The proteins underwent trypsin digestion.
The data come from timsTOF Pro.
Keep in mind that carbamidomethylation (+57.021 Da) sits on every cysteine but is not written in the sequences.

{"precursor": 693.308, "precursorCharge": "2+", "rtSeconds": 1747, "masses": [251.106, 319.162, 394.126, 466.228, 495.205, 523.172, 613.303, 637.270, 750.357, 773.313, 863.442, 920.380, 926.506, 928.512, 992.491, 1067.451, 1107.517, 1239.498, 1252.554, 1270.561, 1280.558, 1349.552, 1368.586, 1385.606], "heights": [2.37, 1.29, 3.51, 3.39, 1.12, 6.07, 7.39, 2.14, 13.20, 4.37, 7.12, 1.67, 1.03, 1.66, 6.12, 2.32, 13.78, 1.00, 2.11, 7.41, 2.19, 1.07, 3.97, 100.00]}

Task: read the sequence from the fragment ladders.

A precursor at m/z 693.308 with charge 2+ means a neutral mass of 1384.601 Da.

For the y series, read from the C-terminus and start from water plus a proton (19.018):
y ion 319.162: +300.144 = residues not identified by this step
y ion 466.228: +147.066 = F
y ion 613.303: +147.075 = F
y ion 750.357: +137.054 = H
y ion 863.442: +113.085 = L/I
y ion 992.491: +129.049 = E
y ion 1107.517: +115.026 = D
y ion 1270.561: +163.044 = Y
Subtract the last y ion from the whole peptide (MH+): 115.05 = D

b series from the N-terminal end, starting value H+ (1.007):
b ion 394.126: +393.119 = residues not identified by this step
b ion 523.172: +129.046 = E
b ion 773.313: +250.141 = perhaps H + L/I (order unknown)
b ion 920.380: +147.067 = F
b ion 1067.451: +147.071 = F
b ion 1239.498: +172.047 = perhaps D + G (order unknown)
From the final b ion to the whole peptide (MH+ minus water): 128.10 = K

Putting the steps together: DYDELHFF[172.047]K. This is not a full sequence. L stands for leucine or isoleucine, which have the same mass.

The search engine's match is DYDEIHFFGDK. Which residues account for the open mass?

172.047: GD, 172.048 by calculation
Calculated mass 1384.594 Da; observed 1384.601 Da.

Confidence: confident
Peak labels:
251.106 a2
319.162 y3
394.126 b3
466.228 y4
523.172 b4
613.303 y5
750.357 y6
773.313 b6
863.442 y7
920.380 b7
992.491 y8
1067.451 b8
1107.517 y9
1239.498 b10
1252.554 y10-H2O
1270.561 y10
1385.606 precursor